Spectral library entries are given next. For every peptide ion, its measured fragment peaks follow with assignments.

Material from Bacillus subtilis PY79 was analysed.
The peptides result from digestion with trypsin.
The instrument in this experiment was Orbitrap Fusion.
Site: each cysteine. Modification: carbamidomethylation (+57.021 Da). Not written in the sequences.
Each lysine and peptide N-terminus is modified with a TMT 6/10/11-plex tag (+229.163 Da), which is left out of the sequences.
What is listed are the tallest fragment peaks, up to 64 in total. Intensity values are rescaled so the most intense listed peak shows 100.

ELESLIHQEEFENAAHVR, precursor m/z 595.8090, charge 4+
102.055 8 E immonium
110.071 22 H immonium
120.081 17 F immonium
136.076 43
167.081 10
175.119 11 y1
178.232 5
193.097 4
195.076 7
226.119 11
230.170 11 tag ion
259.075 12
259.268 28
274.188 8 y2
293.113 4
324.119 6
341.146 50
350.135 5
359.213 5 b1
376.276 30
394.219 4 y3-NH3
411.247 28 y3
412.220 7
440.215 15
463.308 100
472.298 6 b2
475.345 5
482.284 25 y4
524.211 5 int HQEE
531.242 6
553.322 17 y5
576.393 37
599.214 25
601.341 11 b3
603.278 5
619.334 6
650.338 4 y6-NH3
667.365 17 y6
670.363 5 b4-H2O
688.372 28 b4
698.283 9
732.418 9
739.456 6
773.462 7 a5
783.447 7 b5-H2O
789.343 6
796.406 6 y7
796.479 13
801.457 36 b5
914.541 41 b6
925.521 5
943.476 5 y8
1051.601 23 b7
1068.626 9
1088.585 5
1151.671 4 a8
1179.659 24 b8
1280.707 5 a9
1308.702 30 b9
1409.754 7 a10
1420.727 7 b10-NH3
1437.745 55 b10
1584.814 12 b11
1713.855 14 b12
How sure: very strong

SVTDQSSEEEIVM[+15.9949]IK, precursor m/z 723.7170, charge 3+
102.055 16 E immonium
136.076 5
166.087 10
175.119 9
178.232 20
189.087 5 int TD-CO
197.129 16
199.072 11 int TD-H2O
215.139 5
217.082 11 int TD
225.124 12
230.171 33 tag ion
233.132 6
241.082 21 int EE-H2O
244.093 6 int DQ
259.093 24 int EE
259.266 87
272.125 7
304.162 8
317.203 11 b1
340.151 9
376.276 97 y1
388.277 5 a2
397.173 12
416.272 28 b2
468.246 7
489.361 67 y2
499.346 5
517.319 28 b3
545.375 5
570.255 6
572.398 83 y3-CH4SO
579.277 11
587.280 16
632.347 100 b4
636.397 41 y3
649.373 10
671.467 85 y4-CH4SO
732.410 11 a5
735.465 31 y4
750.344 28
760.406 73 b5
784.551 17 y5-CH4SO
811.415 6
819.444 9 a6
829.427 30 b6-H2O
847.438 68 b6
848.544 6 y5
849.412 8
881.420 5
898.449 18
906.474 5 a7
913.593 8 y6-CH4SO
916.459 40 b7-H2O
934.469 37 b7
950.459 12
951.462 36
1027.491 8
1035.516 11 a8
1045.498 22 b8-H2O
1063.513 45 b8
1192.557 36 b9
1293.605 9 a10
1321.600 43 b10
How sure: very strong